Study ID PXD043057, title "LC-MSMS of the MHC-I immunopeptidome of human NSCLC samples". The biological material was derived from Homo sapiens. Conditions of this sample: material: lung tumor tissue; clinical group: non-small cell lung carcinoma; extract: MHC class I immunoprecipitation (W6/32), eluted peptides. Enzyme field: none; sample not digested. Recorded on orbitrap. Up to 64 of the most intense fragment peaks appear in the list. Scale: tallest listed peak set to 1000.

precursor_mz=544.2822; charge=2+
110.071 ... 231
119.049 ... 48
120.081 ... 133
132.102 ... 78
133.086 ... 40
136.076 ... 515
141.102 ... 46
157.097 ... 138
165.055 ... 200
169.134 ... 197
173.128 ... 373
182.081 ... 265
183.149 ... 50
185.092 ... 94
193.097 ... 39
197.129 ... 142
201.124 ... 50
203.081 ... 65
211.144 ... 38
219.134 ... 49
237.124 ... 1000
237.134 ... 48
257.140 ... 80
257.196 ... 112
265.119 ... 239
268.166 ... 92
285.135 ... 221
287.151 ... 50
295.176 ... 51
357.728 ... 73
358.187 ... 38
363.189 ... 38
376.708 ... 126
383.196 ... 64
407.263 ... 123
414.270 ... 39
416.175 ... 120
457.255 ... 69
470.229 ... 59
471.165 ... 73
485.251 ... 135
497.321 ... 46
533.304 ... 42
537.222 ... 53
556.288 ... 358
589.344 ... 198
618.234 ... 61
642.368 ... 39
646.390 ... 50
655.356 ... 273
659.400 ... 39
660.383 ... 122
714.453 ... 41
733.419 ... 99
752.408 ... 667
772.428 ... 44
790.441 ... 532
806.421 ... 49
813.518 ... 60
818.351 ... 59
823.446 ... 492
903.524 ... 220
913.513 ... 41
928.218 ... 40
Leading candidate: TYAPVAFRY (prob. 99%)
Modifications: none | Molecular formula: C53H74N12O13 | Mass error: +0.0 ppm | Share of listed intensity explained: 51% | Measured neutral mass: 1086.550 Da
Peak assignments: 182.081 [y1]; 485.251 [y3]; 556.288 [y4]; 655.356 [y5]; 752.408 [y6]; 376.708 [y6^2]; 823.446 [y7]; 265.119 [b2]; 806.421 [y7-17]; 237.124 [a2]; 169.134 [internal PV-28]; 197.129 [internal PV]; 268.166 [internal APV]; 120.081 [immonium F]; 136.076 [immonium Y]
Apparently also in the isolation window: SPLGSLARSSL, charge 2, m/z 544.31; its peaks: 132.102 [y1]; 185.092 [b2]; 219.134 [y2]; 533.304 [y5]; 646.390 [y6]; 733.419 [y7]; 790.441 [y8]; 903.524 [y9]